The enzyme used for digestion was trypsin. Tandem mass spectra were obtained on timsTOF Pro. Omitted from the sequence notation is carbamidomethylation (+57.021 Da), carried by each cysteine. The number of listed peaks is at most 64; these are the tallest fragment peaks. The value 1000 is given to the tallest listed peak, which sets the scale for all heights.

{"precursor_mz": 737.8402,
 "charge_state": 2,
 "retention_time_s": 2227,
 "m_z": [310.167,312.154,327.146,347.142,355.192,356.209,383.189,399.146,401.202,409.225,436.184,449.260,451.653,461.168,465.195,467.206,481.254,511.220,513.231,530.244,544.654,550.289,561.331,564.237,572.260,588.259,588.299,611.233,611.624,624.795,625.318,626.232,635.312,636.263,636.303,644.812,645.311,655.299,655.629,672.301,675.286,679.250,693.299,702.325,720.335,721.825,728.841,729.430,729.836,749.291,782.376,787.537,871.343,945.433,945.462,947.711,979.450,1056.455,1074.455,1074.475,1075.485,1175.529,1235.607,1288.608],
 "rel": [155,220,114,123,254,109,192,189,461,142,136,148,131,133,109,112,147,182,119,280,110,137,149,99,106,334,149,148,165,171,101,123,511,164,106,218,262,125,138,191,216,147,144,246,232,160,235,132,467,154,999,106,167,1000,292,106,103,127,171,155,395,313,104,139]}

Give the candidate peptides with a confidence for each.
ADLTEYFSTHYK, 99%

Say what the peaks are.
383.189 is b4-H2O+, 401.202 is b4+, 530.244 is b5+, 588.259 is y9++, 635.312 is y5+, 636.303 is y10-NH3++, 644.812 is y10++, 645.311 is y10++ isotope, 675.286 is b6-H2O+, 693.299 is b6+, 702.325 is y11++, 728.841 is precursor-H2O++, 782.376 is y6+, 945.433 is y7+, 1056.455 is y8-H2O+, 1074.475 is y8+, 1175.529 is y9+, 1288.608 is y10+

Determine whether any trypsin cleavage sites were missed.
Zero.

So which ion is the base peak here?
The ion y7+ accounts for m/z 945.433: the last 7 residues (YFSTHYK), charge 1+.